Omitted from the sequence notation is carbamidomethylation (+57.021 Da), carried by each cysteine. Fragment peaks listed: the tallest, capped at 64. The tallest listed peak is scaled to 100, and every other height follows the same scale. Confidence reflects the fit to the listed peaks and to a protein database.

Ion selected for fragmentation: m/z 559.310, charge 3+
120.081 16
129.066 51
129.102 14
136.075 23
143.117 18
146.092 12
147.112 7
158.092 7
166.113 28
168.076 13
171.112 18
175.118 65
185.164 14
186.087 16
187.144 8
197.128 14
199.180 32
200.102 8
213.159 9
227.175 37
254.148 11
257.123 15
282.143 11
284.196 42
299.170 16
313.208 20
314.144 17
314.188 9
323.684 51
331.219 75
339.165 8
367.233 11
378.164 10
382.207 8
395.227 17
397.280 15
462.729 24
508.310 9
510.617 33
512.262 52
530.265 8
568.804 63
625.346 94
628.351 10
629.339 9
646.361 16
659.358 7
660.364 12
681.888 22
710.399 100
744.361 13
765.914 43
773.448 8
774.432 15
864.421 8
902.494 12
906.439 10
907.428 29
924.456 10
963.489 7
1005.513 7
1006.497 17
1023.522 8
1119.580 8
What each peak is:
mz,ion
175.118,y1
331.219,y2
166.113,y2++
646.361,y5
323.684,y5++
924.456,y7
462.729,y7++
1023.522,y8
512.262,y8++
568.804,y9++
625.346,y10++
681.888,y11++
710.399,y12++
774.432,y13++
129.066,b2
257.123,b3
314.144,b4
158.092,y1-NH3
313.208,y2-H2O
530.265,y4-NH3
628.351,y5-H2O
629.339,y5-NH3
744.361,y6-NH3
906.439,y7-H2O
907.428,y7-NH3
1005.513,y8-H2O
1006.497,y8-NH3
1119.580,y9-NH3
765.914,y13-NH3++
143.117,internal-GI-CO
171.112,internal-GI
185.164,internal-LV-CO
186.087,internal-QG
199.180,internal-IL-CO
200.102,internal-AQ
213.159,internal-LV
227.175,internal-IL
284.196,internal-GIL
299.170,internal-QGI
378.164,internal-VYD
397.280,internal-GILL
136.075,Imm-Y
Proposed sequence: GAQGILLVYDVTDRR (very high, 99%)
Molecular formula: C73H122N22O23
Theoretical neutral mass: 1674.9053 Da
Intensity explained: 82%
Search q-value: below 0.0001
Protein match: Ras-related protein Rab-1 (PTTT1_LOCUS31485, A0A8J9SAD2)
Position in protein: 85-99
Species: Phaeodactylum tricornutum

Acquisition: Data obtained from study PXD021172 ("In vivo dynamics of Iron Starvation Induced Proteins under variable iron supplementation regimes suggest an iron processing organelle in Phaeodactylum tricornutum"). The analysed material came from Phaeodactylum tricornutum. The sample: material: cells. The sample was digested using trypsin. Acquisition was done on Q Exactive Plus.